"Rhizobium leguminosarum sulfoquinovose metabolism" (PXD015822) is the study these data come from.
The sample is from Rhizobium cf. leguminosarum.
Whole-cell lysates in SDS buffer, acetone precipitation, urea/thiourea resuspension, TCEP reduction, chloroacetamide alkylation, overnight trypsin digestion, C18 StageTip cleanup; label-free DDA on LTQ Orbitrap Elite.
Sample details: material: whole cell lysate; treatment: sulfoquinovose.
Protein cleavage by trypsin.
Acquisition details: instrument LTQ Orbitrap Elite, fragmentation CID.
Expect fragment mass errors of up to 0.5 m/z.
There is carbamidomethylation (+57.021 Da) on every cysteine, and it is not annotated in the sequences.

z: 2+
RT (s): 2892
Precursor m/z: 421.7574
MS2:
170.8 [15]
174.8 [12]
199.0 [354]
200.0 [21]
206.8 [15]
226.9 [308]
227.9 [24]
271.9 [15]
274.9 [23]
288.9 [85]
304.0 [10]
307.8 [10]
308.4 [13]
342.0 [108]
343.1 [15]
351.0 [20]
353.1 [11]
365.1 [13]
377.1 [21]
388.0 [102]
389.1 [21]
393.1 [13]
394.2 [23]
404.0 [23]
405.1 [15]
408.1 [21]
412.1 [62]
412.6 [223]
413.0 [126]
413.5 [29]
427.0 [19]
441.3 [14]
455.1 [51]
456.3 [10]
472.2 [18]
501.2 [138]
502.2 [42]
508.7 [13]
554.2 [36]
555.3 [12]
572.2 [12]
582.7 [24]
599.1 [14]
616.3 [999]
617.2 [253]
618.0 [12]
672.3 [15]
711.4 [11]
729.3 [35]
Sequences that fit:
1. LLDLVNR: almost certain
Calculated monoisotopic mass: 841.5022 Da | Explained intensity: 80% | Backbone bonds with an ion: 5 of 6 | Observed mass: 841.500 Da | Order taken from the database: N6-R7
Interpreted peaks: {"a2": 199.0, "b2": 226.9, "y2": 288.9, "b3": 342.0, "y3": 388.0, "y3 13C": 389.1, "precursor-H2O^2+": 412.6, "b4": 455.1, "b4 13C": 456.3, "y4": 501.2, "y4 13C": 502.2, "b5": 554.2, "b5 13C": 555.3, "y5": 616.3, "y5 13C": 617.2, "y6": 729.3}